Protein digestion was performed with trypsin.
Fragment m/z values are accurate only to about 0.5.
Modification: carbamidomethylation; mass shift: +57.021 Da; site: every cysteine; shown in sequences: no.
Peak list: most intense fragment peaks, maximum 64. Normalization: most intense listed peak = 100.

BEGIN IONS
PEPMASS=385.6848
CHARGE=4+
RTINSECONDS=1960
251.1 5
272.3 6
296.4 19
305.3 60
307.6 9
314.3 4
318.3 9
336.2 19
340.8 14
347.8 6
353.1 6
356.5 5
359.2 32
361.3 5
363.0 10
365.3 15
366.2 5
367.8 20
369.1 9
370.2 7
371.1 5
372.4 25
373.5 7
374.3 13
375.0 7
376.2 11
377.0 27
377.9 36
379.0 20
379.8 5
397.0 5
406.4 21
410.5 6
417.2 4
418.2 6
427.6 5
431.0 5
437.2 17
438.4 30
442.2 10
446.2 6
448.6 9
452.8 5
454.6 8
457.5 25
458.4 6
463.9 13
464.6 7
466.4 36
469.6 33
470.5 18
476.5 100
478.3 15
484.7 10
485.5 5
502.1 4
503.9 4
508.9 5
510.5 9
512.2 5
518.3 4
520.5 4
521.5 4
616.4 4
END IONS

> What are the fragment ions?
476.5: y12+++
305.3: y5++
466.4: b8++
359.2: y3
406.4: y7++
478.3: y4-H2O
365.3: b6++
463.9: y8++
363.0: y6++
307.6: b5++
272.3: y2

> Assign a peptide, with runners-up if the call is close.
LNRDDDSDLHSPR (confidence 98%)

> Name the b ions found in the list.
b5, b6 and b8.

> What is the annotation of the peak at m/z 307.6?
m/z 307.6 is b5++: the first 5 residues (LNRDD), charge 2+.

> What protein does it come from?
Sorbin and SH3 domain-containing protein 1 (Fragments) (Sorbs1, P84109, Rattus norvegicus), residues 1 to 13; number of other genes with the same peptide: 1.

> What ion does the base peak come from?
The annotation at m/z 476.5 is y12+++, which stands for the last 12 residues (NRDDDSDLHSPR), charge 3+.